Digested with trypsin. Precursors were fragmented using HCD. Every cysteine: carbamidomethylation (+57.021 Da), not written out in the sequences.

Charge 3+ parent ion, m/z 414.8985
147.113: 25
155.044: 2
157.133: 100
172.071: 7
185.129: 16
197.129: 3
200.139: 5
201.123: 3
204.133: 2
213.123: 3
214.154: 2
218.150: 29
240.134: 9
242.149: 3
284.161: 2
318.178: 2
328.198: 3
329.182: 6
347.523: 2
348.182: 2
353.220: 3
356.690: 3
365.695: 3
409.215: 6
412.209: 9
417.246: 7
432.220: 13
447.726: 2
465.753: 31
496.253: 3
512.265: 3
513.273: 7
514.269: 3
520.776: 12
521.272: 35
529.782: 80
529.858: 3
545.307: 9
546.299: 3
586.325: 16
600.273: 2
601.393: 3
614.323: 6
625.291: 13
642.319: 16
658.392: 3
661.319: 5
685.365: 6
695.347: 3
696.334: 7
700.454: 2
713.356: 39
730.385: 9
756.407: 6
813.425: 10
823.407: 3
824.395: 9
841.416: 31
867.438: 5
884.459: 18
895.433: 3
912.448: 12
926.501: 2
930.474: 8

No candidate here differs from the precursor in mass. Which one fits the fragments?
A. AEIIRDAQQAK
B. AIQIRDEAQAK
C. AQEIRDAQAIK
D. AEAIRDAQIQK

B.

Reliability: 99%
Marked peaks: 157.133 (a2); 529.782 (y9 2+); 521.272 (y9-NH3 2+); 465.753 (y8 2+); 218.150 (y2); 147.113 (y1); 586.325 (y10 2+); 185.129 (b2); 520.776 (y9-H2O 2+); 417.246 (y4); 513.273 (b9 2+); 329.182 (y3-NH3); 409.215 (y7 2+); 661.319 (y6); 200.139 (y2-H2O); 201.123 (y2-NH3); 242.149 (internal-IQ); 328.198 (y3-H2O); 214.154 (internal-IQ-CO)